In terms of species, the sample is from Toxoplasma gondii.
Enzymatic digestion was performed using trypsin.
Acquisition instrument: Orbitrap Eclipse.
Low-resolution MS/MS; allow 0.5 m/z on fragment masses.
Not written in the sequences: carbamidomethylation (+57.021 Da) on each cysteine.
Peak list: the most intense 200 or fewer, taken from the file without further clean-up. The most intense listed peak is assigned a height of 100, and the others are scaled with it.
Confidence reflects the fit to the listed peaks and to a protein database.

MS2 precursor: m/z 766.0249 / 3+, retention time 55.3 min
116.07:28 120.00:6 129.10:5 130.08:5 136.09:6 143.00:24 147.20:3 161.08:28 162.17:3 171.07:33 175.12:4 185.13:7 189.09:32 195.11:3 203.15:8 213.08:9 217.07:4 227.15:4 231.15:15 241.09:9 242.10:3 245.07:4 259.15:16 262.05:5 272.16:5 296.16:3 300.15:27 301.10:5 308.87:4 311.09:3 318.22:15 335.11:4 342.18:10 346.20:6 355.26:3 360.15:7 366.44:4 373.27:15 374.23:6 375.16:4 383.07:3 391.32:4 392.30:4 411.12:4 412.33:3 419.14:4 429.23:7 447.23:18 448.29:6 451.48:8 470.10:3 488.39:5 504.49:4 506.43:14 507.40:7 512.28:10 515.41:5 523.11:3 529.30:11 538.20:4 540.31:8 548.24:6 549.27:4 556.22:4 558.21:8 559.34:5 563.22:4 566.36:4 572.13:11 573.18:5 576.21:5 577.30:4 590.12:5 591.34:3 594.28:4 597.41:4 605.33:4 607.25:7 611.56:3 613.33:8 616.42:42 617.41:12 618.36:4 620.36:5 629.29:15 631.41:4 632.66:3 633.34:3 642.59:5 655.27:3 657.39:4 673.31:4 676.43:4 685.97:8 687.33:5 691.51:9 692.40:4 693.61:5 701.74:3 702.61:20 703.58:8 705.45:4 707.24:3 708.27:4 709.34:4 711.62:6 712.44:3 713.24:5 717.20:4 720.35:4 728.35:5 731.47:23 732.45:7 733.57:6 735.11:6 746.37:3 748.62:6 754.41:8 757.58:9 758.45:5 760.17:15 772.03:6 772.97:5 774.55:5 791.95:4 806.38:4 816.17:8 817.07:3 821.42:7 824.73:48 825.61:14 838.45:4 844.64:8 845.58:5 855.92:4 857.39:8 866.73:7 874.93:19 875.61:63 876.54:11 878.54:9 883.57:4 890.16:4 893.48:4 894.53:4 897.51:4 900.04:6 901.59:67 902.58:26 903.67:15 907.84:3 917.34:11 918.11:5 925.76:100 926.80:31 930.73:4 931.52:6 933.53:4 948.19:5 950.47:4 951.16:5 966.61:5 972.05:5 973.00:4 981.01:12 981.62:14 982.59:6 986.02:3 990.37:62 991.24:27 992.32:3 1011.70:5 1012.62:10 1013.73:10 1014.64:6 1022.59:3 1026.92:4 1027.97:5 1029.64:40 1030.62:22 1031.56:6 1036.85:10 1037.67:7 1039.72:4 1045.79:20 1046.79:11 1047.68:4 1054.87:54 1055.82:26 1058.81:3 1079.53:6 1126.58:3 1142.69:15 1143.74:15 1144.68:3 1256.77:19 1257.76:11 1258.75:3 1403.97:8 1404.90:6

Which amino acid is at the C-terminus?
Lysine [K].

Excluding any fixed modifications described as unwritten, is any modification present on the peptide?
No, there is none to report.

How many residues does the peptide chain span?
Residue count: 20.

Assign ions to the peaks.
y(1): 147.20
y(3): 373.27
y(4): 529.30
y(5): 616.42
y(6): 731.47
y(8): 901.59
y(8)^2: 451.48
y(9): 1029.64
y(10): 1142.69
y(10)^2: 572.13
y(11): 1256.77
y(11)^2: 629.29
y(12)^2: 702.61
y(14)^2: 824.73
y(15)^2: 874.93
y(16)^2: 925.76
y(17)^2: 990.37
y(18)^2: 1054.87
b(2): 189.09
b(3): 318.22
b(4): 447.23
b(5): 548.24
b(8): 893.48
y(8)-H2O: 883.57
y(9)-NH3: 1012.62
y(17)-H2O^2: 981.01
b(2)-H2O: 171.07
b(3)-H2O: 300.15
a(2): 161.08
parent-H2O^3: 760.17
y(3) isotope: 374.23
b(4) isotope: 448.29
y(5) isotope: 617.41
y(6) isotope: 732.45
y(8) isotope: 902.58
y(9) isotope: 1030.62
y(11) isotope: 1257.76

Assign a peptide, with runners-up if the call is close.
STEETTDEFNIQGLDSRPEK, 0.99